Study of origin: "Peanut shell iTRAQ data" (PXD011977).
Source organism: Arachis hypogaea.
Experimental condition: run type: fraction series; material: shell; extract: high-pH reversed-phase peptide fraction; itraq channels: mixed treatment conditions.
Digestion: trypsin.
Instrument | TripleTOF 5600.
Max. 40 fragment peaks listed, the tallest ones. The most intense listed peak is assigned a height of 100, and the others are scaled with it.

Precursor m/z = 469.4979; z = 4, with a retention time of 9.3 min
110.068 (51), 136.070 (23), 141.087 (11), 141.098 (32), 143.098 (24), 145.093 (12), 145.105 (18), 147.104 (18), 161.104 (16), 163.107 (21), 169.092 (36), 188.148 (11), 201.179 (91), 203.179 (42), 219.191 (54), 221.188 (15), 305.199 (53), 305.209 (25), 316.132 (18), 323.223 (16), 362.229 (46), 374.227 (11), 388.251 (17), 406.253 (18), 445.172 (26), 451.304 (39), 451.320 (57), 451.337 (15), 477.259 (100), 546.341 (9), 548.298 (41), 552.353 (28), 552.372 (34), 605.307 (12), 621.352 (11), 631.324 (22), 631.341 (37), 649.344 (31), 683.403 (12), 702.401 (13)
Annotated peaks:
451.320 → y1
552.372 → y2
683.403 → y3
362.229 → b1
477.259 → b2
548.298 → b3
649.344 → b4
605.307 → y8-NH3²⁺
631.341 → b4-H2O
621.352 → a4
316.132 → int. PAM[Oxidation]
445.172 → int. PAM[Oxidation]E
Rank 1: [iTRAQ8plex]-GN[Deamidated]ATVPAM[Oxidation]EMTK[iTRAQ8plex], probability 0.75 / [iTRAQ8plex]-GN[Deamidated]ATVP[Oxidation]AMEMTK[iTRAQ8plex], probability 0.10 / [iTRAQ8plex]-GN[Deamidated]ATVPAMEM[Oxidation]TK[iTRAQ8plex], probability 0.10
The peaks do not settle the modification site.
Neutral mass: 1873.962 Da